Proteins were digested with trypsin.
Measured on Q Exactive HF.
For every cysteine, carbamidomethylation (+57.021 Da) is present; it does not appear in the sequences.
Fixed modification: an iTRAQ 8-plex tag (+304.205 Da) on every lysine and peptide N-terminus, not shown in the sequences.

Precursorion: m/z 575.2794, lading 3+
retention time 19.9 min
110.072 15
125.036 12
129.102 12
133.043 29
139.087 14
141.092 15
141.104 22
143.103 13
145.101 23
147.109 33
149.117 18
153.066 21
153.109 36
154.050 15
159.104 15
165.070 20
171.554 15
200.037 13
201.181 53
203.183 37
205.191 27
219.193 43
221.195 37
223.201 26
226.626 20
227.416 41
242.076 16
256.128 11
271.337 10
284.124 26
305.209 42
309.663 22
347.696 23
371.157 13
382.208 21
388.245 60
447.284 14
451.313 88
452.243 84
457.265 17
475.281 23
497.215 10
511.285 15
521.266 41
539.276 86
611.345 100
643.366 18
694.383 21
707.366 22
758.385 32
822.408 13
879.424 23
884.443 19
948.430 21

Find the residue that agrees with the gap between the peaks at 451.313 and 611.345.
Taking the difference yields 160.032, in agreement with cysteine (C) with carbamidomethylation, residue mass 160.031.

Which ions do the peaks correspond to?
y2+ (611.345), y1+ (451.313), b2+ (539.276), b1+ (452.243), whole tag (305.209), b2-H2O+ (521.266), y3+ (758.385), imm C(cam) (133.043), internal-PAD (284.124), b6+ (879.424), b2-CH4SO+ (475.281), b4+ (707.366), b7-H2O+ (948.430), y3-CH4SO+ (694.383), y5-H2O+ (884.443), b4-CH4SO+ (643.366), a2+ (511.285), b5+ (822.408), internal-SPA (256.128)

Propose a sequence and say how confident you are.
M[+15.9949]SPADGSM[+15.9949]CK
Estimated confidence: 0.99
Lower-ranked matches: none found

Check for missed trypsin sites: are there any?
Zero.

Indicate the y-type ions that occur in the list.
y1, y2 and y3.

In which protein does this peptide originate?
Spondin-1 (A0A8C2S3P9), residues 587 to 596; it is shared, with other genes numbering 3.

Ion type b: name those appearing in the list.
b1, b2, b4, b5 and b6.